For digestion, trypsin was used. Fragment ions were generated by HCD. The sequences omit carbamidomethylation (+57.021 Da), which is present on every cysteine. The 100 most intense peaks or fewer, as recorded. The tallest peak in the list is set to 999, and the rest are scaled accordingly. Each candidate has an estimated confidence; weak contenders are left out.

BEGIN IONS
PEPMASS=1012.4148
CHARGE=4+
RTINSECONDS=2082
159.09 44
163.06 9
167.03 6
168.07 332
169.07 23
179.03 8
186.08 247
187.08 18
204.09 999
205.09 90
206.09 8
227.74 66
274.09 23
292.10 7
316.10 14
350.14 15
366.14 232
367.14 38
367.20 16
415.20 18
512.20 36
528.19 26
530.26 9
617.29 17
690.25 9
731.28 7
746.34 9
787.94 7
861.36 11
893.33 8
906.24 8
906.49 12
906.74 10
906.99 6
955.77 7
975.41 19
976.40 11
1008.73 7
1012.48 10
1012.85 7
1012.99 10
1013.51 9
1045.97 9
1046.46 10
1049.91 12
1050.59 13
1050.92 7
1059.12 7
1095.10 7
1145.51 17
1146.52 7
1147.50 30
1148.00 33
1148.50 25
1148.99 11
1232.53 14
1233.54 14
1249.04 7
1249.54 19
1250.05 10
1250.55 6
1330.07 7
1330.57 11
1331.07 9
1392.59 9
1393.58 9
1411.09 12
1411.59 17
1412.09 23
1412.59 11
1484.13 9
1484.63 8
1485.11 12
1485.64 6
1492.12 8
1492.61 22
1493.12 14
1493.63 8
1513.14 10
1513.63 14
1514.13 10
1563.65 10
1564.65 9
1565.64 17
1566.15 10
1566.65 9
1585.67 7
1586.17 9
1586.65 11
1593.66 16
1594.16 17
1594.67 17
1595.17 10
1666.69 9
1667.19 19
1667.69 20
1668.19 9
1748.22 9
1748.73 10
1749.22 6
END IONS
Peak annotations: 204.09 is ox HexNAc | 168.07 is ox HexNAc-2H2O | 186.08 is ox HexNAc-H2O | 366.14 is ox HexHexNAc | 205.09 is ox HexNAc isotope | 159.09 is immonium W | 367.14 is ox HexHexNAc isotope | 512.20 is ox HexHexNAcFuc | 1148.00 is Y1 2+ isotope | 1147.50 is Y1 2+ | 528.19 is ox Hex2HexNAc | 1148.50 is Y1 2+ 2nd isotope | 169.07 is ox HexNAc-2H2O isotope | 1412.09 is Y4 2+ 2nd isotope | 975.41 is y8 | 187.08 is ox HexNAc-H2O isotope | 415.20 is b3 | 1411.59 is Y4 2+ isotope | 617.29 is y5 | 1145.51 is y10 | 367.20 is y3 | 1233.54 is y11 isotope | 1232.53 is y11 | 1411.09 is Y4 2+ | 861.36 is y7 | 976.40 is y8 isotope | 1412.59 is Y4 2+ 3rd isotope | 1148.99 is Y1 2+ 3rd isotope | 206.09 is ox HexNAc 2nd isotope | 1146.52 is y10 isotope
Call: LDWLGNCSGLNDESYGYK, glycosylated (about 1956 Da of glycan, composition uncertain) (90%)